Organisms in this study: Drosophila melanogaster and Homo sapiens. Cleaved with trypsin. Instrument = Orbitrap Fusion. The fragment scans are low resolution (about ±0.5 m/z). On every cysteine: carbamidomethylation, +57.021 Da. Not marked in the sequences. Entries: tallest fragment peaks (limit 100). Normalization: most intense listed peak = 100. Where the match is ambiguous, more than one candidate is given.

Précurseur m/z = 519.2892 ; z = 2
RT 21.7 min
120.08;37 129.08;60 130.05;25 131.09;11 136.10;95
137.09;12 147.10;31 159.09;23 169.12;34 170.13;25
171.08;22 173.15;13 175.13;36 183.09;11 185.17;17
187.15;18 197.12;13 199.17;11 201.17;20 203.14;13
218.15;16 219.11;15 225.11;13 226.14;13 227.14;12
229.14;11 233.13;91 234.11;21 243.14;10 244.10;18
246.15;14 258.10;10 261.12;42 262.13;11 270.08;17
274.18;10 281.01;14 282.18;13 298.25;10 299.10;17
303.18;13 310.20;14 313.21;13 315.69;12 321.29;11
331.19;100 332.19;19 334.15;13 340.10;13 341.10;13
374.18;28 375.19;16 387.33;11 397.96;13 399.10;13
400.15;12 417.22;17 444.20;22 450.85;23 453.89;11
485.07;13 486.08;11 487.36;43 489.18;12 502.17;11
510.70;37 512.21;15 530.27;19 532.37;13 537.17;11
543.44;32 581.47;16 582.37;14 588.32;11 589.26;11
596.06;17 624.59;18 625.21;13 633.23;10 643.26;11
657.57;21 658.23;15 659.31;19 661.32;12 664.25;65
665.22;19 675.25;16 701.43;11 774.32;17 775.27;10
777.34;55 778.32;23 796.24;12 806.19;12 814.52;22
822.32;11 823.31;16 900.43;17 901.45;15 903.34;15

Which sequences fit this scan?
M(+15.99)LLGYLPSK
Estimated confidence: 99%

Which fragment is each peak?
mz,ion
120.08,a1
129.08,y1-H2O
136.10,immonium Y
147.10,y1
233.13,a2
234.11,y2
243.14,b2-H2O
261.12,b2
313.21,y3-H2O
331.19,y3
374.18,b3
444.20,y4
664.25,y6
665.22,y6 13C
777.34,y7
778.32,y7 13C

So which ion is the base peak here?
The m/z 331.19 peak is y3, meaning the last 3 residues (PSK), charge 1+.

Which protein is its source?
PCI domain-containing protein 2 homolog (PCID2, Q9VTL1, Drosophila melanogaster), residues 258 to 266.